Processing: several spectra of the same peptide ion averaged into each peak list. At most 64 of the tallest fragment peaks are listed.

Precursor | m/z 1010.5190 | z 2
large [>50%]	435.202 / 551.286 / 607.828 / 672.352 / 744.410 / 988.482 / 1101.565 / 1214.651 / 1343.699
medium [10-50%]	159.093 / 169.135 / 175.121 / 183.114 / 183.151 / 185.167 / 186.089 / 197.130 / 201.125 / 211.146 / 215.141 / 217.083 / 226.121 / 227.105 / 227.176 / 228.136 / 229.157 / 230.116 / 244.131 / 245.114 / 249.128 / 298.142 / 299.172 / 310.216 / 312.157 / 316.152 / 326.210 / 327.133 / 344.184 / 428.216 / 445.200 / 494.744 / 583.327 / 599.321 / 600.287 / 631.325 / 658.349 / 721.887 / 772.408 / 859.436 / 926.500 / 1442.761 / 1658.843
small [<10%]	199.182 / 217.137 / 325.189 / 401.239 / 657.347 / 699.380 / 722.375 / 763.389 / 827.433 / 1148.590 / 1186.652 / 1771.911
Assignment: RYDPVIDELLEVTDLVM (99%)
PTMs: none; Calculated monoisotopic mass: 2019.0234 Da; Intensity explained: 68%; From protein: Pyruvate formate-lyase 1-activating enzyme (pflA, P0A9N4)
Fragment matches: b_9 1101.565 | b_11 1343.699 | b_10 1214.651 | b_9++ 551.286 | b_8 988.482 | b_3 435.202 | b_11++ 672.352 | b_10++ 607.828 | b_6 744.410 | b_14 1658.843 | b_7 859.436 | b_5 631.325 | b_8++ 494.744 | int(VT) 201.125 | y_2 249.128 | b_12 1442.761 | int(PV) 197.130 | int(VTD-H2O) 298.142 | int(PV-CO) 169.135 | int(DPV) 312.157 | int(VT-H2O) 183.114 | int(VTD) 316.152 | int(TD) 217.083 | b_12++ 721.887 | int(LL) 227.176 | int(EVTD) 445.200 | b_13++ 772.408 | int(PVI) 310.216 | b_10-NH3++ 599.321 | a_10 1186.652 | b_15 1771.911 | int(LL-CO) 199.182

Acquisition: organism=Escherichia coli. How were the ions fragmented? By HCD.